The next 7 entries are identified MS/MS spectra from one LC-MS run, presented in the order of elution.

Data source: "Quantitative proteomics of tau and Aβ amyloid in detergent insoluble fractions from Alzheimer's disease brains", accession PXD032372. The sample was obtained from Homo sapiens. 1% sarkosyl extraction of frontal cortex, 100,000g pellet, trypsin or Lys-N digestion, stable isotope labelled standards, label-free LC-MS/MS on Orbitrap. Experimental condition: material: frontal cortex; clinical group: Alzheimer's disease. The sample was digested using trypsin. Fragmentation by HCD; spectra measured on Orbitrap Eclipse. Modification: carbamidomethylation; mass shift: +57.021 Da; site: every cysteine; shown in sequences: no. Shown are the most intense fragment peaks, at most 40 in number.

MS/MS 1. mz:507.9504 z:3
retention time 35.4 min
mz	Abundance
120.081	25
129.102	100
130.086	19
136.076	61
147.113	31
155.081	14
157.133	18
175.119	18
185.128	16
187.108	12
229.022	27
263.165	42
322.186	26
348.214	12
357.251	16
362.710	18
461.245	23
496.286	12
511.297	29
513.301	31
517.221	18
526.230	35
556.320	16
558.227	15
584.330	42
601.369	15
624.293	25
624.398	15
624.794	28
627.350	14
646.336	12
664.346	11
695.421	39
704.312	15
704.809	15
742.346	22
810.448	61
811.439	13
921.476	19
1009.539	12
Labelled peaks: 147.113 -> y1 | 511.297 -> y4 | 695.421 -> y6 | 348.214 -> y6(2+) | 810.448 -> y7 | 1009.539 -> y9 | 513.301 -> b5 | 129.102 -> y1-18 | 130.086 -> y1-17 | 921.476 -> y8-17 | 461.245 -> y8-17(2+) | 322.186 -> int. ALH
Possible peptides: {"KAALEAQN(deam)ALHNIK": "90%"}
Intensity explained: 41%
Bond coverage: 5 of 13
Protein: CUGBP Elav-like family member 2 (CELF2, O95319)
Protein positions: 94-107
Taxon: Homo sapiens
Stretches of unproven order: K1-E5, A6-Q7, A9-L10, H11-I13

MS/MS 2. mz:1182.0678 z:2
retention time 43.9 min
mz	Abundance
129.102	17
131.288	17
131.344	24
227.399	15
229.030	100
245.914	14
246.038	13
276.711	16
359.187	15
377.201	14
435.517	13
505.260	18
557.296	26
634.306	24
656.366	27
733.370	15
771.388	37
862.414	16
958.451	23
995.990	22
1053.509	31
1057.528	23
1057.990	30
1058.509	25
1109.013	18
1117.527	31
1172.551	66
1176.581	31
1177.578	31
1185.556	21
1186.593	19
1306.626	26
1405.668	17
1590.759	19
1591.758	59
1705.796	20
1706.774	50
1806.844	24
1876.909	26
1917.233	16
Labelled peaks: 377.201 -> y3 | 505.260 -> y4 | 634.306 -> y5 | 733.370 -> y6 | 862.414 -> y7 | 1176.581 -> y10 | 1590.759 -> y14 | 1705.796 -> y15 | 557.296 -> b5 | 656.366 -> b6 | 771.388 -> b7 | 1185.556 -> b11 | 129.102 -> y1-18 | 359.187 -> y3-18 | 1172.551 -> prec-17(2+) | 1177.578 -> y10 M+1 | 1591.758 -> y14 M+1
Possible peptides: {"KEDIAVN(deam)GEVEGKEEVEQETK picked at isotope +2": "90%"}
Intensity explained: 43%
Bond coverage: 9 of 20
Protein: Neurofilament medium polypeptide (NEFM, P07197)
Protein positions: 797-817
Taxon: Homo sapiens
Stretches of unproven order: K1-A5, G8-E11, G12-E14, E19-K21

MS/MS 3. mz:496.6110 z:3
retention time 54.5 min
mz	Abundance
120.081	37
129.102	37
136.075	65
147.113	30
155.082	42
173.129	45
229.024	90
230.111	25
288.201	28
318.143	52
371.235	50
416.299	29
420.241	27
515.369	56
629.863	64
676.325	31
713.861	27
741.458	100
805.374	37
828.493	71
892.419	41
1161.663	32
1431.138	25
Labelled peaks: 147.113 -> y1 | 416.299 -> y3 | 515.369 -> y4 | 741.458 -> y6 | 371.235 -> y6(2+) | 828.493 -> y7 | 1161.663 -> y10 | 629.863 -> y11(2+) | 420.241 -> y11(3+) | 230.111 -> b3 | 129.102 -> y1-18 | 155.082 -> int. PG | 318.143 -> int. PGY | 136.075 -> Imm-Y
Possible peptides: {"AGTPGYLSPEVLRK": "99%"}
Intensity explained: 65%
Bond coverage: 7 of 13
Cleavage: one end was not made by the enzyme
Stretches of unproven order: A1-T3, G5-L7, P9-E10, L12-R13

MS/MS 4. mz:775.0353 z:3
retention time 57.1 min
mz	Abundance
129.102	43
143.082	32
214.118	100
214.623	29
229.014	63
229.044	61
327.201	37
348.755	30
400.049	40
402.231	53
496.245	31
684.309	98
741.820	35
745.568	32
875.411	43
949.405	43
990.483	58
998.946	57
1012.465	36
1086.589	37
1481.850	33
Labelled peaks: 402.231 -> y4 | 875.411 -> y9 | 1012.465 -> y10 | 684.309 -> y13(2+) | 741.820 -> y14(2+) | 143.082 -> b2 | 214.118 -> b3 | 327.201 -> b4 | 129.102 -> y1-18
Possible peptides: {"AAALVDEGLDPEEHTADGEPSAK picked at isotope +1": "90%"}
Intensity explained: 48%
Bond coverage: 8 of 22
Protein: Teashirt homolog 3 (TSHZ3, Q63HK5)
Protein positions: 22-44
Taxon: Homo sapiens
Stretches of unproven order: V5-L9, P11-E13, T15-E19, P20-K23

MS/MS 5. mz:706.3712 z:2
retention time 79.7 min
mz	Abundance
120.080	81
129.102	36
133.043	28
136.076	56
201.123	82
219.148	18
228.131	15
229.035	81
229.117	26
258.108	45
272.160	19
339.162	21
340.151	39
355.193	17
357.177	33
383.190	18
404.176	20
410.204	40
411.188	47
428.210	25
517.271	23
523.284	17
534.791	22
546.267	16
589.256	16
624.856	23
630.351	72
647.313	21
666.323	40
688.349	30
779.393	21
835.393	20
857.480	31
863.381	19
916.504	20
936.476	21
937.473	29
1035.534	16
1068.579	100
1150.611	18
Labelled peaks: 517.271 -> y4 | 630.351 -> y5 | 857.480 -> y7 | 1068.579 -> y9 | 534.791 -> y9(2+) | 229.117 -> b2 | 201.123 -> a2
Possible peptides: {"DLNPNNILLNDR picked at isotope +1": "85%"}
Intensity explained: 27%
Bond coverage: 5 of 11
Protein: Ribosomal protein S6 kinase delta-1 (RPS6KC1, Q96S38)
Protein positions: 929-940
Taxon: Homo sapiens
Stretches of unproven order: D1-L2, P4-N5, N6-I7, L9-R12

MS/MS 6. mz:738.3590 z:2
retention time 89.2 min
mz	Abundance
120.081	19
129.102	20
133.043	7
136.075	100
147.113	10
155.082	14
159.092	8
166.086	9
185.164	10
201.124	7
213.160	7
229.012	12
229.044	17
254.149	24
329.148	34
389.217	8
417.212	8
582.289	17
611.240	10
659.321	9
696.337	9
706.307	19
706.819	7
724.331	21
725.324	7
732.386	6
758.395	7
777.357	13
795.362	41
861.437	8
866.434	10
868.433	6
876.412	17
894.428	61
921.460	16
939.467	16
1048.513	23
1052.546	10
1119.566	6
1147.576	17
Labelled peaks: 166.086 -> y1 | 329.148 -> y2 | 582.289 -> y5 | 611.240 -> b6 | 724.331 -> b7 | 795.362 -> b8 | 894.428 -> b9 | 1048.513 -> b11 | 1147.576 -> b12 | 706.307 -> b7-18 | 777.357 -> b8-18 | 876.412 -> b9-18 | 866.434 -> a9 | 155.082 -> int. PG | 254.149 -> int. VPG | 417.212 -> int. PGVY | 120.081 -> Imm-F | 136.075 -> Imm-Y
Possible peptides: {"EEGSAHLAVPGVYF": "99%"}
Intensity explained: 68%
Bond coverage: 7 of 13
Protein: UBX domain-containing protein 6 (UBXN6, Q9BZV1)
Protein positions: 110-123
Taxon: Homo sapiens
Cleavage: one end was not made by the enzyme
Stretches of unproven order: E1-H6, P10-G11

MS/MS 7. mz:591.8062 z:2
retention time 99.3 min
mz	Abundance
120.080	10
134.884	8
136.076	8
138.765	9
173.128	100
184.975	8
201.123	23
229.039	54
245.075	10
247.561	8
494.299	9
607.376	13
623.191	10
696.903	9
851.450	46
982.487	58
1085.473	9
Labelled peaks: 494.299 -> y4 | 607.376 -> y5 | 851.450 -> y7 | 982.487 -> y8 | 201.123 -> b2 | 173.128 -> a2 | 245.075 -> int. DE | 120.080 -> Imm-F
Possible peptides: {"SLMDEISFLK": "90%"}
Intensity explained: 69%
Bond coverage: 4 of 9
Protein: Neurofilament light polypeptide (NEFL, P07196)
Protein positions: 215-224
Taxon: Homo sapiens
Cleavage: one end was not made by the enzyme
Stretches of unproven order: S1-L2, D4-E5, S7-K10